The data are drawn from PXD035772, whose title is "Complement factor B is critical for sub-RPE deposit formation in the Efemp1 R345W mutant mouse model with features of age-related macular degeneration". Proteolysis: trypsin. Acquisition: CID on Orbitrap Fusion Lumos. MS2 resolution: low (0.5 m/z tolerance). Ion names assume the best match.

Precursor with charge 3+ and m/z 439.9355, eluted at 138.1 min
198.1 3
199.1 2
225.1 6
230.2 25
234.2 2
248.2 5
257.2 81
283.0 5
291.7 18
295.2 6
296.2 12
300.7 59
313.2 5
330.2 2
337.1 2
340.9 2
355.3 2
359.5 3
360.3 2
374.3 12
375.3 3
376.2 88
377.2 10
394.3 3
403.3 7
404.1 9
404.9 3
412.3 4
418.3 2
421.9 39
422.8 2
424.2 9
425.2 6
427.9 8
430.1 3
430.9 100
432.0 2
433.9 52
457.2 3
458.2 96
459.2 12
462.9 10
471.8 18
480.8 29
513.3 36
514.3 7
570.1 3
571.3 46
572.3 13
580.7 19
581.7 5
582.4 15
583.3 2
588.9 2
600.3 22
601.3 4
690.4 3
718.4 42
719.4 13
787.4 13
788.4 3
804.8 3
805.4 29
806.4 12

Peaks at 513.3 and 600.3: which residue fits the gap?
Gap 87.0: serine (S), residue mass 87.0.

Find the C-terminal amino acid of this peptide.
Lysine, i.e. K.

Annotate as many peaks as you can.
430.9,y5^2
458.2,b2
376.2,y1
257.2,y2^2
300.7,y3^2
433.9,precursor-18^3
571.3,b3
718.4,b4
513.3,y2
805.4,b5
600.3,y3
471.8,b6^2
582.4,y3-18
787.4,b5-18
719.4,b4 isotope
572.3,b3 isotope
459.2,b2 isotope
374.3,y4^2
806.4,b5 isotope
377.2,y1 isotope
462.9,b6-18^2
403.3,b5^2
514.3,y2 isotope
601.3,y3 isotope
788.4,b5-18 isotope

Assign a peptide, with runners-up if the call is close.
[TMT6plex]-LDLFSHK[TMT6plex]
Certainty: 0.99

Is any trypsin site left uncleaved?
No missed cleavages.

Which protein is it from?
KH domain-containing, RNA-binding, signal transduction-associated protein 1 (Khdrbs1, Q60749), residues 146 to 152.